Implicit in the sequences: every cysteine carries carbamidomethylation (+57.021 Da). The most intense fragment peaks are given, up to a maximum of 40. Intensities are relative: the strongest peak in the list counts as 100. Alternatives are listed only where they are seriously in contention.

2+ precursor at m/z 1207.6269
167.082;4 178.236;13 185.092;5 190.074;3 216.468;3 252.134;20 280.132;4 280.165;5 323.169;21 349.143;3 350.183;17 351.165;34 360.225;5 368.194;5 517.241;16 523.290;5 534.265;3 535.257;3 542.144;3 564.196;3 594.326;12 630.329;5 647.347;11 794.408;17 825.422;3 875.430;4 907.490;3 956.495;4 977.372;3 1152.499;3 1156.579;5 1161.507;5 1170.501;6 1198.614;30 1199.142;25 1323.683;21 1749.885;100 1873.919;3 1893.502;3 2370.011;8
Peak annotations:
- 167.082: internal-PS-H2O
- 185.092: internal-PS
- 280.132: b3-NH3
- 350.183: b4-H2O
- 351.165: b4-NH3
- 360.225: y3
- 368.194: b4
- 523.290: y4
- 534.265: b6-H2O
- 535.257: b6-NH3
- 594.326: y5
- 647.347: b7-H2O
- 794.408: y7
- 907.490: y8
- 1198.614: precursor-H2O++
- 1323.683: y12
- 1749.885: y16
Sequences that fit:
  QPAAPSIPESITSEVIAEAYNVK, probability 0.90
Elemental formula: C107H172N26O37
Monoisotopic mass: 2413.2377 Da
Precursor mass error: +0.7 ppm
Backbone bonds with an ion: 8 of 22
Protein: Uncharacterized protein LOC113499321 (LOC113499321, A0A7E5W5P8)
Residues: 12-34
Organism: Trichoplusia ni
Order not fixed by the main ion series: Q1-A4, P5-I7, P8-I11, T12-V15, A17-E18, N21-K23

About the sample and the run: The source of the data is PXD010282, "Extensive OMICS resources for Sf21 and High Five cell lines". The study covers Spodoptera frugiperda and Trichoplusia ni. Experimental condition: strain: High Five; material: cells; extract: tryptic peptides, high pH reversed-phase prefractionated; method: MaxQuant Andromeda peak list, HCD FTMS. Proteolytic enzyme: trypsin. Multiply charged fragments may be listed at their singly charged m/z, since the data were charge-deconvoluted.